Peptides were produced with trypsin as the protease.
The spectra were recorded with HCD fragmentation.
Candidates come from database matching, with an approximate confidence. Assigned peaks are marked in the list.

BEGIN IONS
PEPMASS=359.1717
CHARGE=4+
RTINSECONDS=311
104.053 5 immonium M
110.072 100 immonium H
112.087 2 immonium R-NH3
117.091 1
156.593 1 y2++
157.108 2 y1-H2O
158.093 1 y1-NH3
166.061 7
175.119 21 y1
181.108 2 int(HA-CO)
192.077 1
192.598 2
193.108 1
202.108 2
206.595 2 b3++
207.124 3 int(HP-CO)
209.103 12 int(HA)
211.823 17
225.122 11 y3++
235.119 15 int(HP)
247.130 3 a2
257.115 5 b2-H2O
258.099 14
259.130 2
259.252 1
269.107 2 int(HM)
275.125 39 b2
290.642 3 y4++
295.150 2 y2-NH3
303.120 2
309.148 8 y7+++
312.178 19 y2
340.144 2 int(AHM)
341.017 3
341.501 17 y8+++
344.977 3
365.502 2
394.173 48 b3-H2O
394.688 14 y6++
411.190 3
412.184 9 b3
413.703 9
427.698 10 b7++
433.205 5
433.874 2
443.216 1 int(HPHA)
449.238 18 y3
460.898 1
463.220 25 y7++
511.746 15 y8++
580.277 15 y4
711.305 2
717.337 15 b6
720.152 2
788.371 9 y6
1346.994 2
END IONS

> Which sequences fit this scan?
HHHPHAHMHHR, probability 99%

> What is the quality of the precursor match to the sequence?
theoretical_mz=359.1709; error=+2.3 ppm.

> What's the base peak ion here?
It is immonium H at m/z 110.072: the immonium ion of histidine.

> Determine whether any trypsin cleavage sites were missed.
Missed cleavages: none.